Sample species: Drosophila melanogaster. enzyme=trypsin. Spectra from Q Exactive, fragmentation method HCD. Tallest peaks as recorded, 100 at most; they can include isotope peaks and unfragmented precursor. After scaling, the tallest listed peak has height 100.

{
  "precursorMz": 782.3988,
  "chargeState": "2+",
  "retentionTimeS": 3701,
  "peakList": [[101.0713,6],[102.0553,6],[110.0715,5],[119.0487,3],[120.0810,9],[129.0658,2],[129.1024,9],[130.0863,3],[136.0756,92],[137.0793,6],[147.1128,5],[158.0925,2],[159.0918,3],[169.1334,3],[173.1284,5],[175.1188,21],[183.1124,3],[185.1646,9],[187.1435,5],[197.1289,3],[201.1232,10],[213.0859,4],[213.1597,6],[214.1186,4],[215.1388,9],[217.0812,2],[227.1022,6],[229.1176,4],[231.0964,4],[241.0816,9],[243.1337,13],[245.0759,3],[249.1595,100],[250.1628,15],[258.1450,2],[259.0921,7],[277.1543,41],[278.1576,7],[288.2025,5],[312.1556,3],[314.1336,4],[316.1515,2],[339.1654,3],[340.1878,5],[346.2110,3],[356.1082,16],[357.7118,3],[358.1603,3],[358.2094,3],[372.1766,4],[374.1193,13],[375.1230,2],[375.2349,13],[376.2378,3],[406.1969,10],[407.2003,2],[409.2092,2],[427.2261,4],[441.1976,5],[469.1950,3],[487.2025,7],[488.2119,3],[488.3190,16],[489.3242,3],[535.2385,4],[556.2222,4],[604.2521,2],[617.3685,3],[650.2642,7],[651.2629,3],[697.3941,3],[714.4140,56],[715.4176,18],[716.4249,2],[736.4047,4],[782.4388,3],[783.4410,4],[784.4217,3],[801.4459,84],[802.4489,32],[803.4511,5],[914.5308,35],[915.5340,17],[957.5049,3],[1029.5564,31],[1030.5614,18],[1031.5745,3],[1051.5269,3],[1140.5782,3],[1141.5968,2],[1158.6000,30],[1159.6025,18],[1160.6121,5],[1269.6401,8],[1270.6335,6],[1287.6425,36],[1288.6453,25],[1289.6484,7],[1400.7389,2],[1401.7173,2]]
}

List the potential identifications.
YLEEDISPEISIR
Confidence in the match: 0.99
Runners-up: nothing close

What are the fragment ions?
y1 (175.1188), y2 (288.2025), y3 (375.2349), y4 (488.3190), y6 (714.4140), y6++ (357.7118), y7 (801.4459), y8 (914.5308), y9 (1029.5564), y10 (1158.6000), y11 (1287.6425), b2 (277.1543), b3 (406.1969), b4 (535.2385), b5 (650.2642), y1-NH3 (158.0925), y6-NH3 (697.3941), y7-NH3 (784.4217), y10-H2O (1140.5782), y11-H2O (1269.6401), a2 (249.1595), internal-IS-CO (173.1284), internal-IS-H2O (183.1124), internal-IS (201.1232), internal-LE-CO (215.1388), internal-ED-CO (217.0812), internal-PE (227.1022), internal-DI (229.1176), internal-EE-CO (231.0964), internal-EE-H2O (241.0816), internal-LE (243.1337), internal-ED (245.0759), internal-EE (259.0921), internal-SPE (314.1336), internal-DIS (316.1515), internal-PEI (340.1878), internal-EED-H2O (356.1082), internal-EDI (358.1603), internal-LEE (372.1766), internal-EED (374.1193), internal-LEED (487.2025), imm. E (102.0553), imm. Y (136.0756), imm. Y isotope (137.0793), a2 isotope (250.1628), b2 isotope (278.1576), internal-EED isotope (375.1230), y3 isotope (376.2378), b3 isotope (407.2003), y4 isotope (489.3242), b5 isotope (651.2629), y6 isotope (715.4176), y6 2nd isotope (716.4249), y7 isotope (802.4489), y7 2nd isotope (803.4511), y8 isotope (915.5340), y9 isotope (1030.5614), y10 isotope (1159.6025), y10 2nd isotope (1160.6121), y11-H2O isotope (1270.6335), y11 isotope (1288.6453), y11 2nd isotope (1289.6484)

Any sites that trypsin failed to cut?
No, none.

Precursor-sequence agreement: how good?
The error is +0.2 ppm, given a calculated m/z of 782.3987.

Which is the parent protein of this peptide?
Interferon-related developmental regulator 1 (Ifrd1, Q9VQI5), residues 320 to 332.

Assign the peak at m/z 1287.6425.
The peak at m/z 1287.6425 comes from y11, that is, the last 11 residues (EEDISPEISIR), charge 1+.